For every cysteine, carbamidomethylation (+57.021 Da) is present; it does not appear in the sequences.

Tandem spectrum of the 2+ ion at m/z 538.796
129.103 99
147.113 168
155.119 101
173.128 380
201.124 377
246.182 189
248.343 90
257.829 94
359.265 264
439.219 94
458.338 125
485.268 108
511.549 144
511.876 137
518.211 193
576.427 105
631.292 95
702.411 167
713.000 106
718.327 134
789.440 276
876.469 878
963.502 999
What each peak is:
  147.11 y1
  246.18 y2
  359.27 y3
  458.34 y4
  702.41 y6
  789.44 y7
  876.47 y8
  963.50 y9
  201.12 b2
  718.33 b7
  129.10 y1-H2O
  173.13 a2
Sequences that fit:
1. LSSSDEVIVK	0.99
Mods: none
Calculated mass: 1075.5761 Da
Explained intensity: 76%
Backbone bonds with an ion: 8 of 9
Species: Hypsibius exemplaris
Measured neutral mass: 1075.577 Da
Order not fixed by the main ion series: D5-E6

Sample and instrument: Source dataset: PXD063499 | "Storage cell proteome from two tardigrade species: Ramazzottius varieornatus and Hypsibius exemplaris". Organisms in this study: Ramazzottius varieornatus and Hypsibius exemplaris. Experimental condition: material: storage cells; treatment: starved 48 h. Proteolytic enzyme: trypsin. MS/MS on Orbitrap Exploris 480, fragmentation by HCD.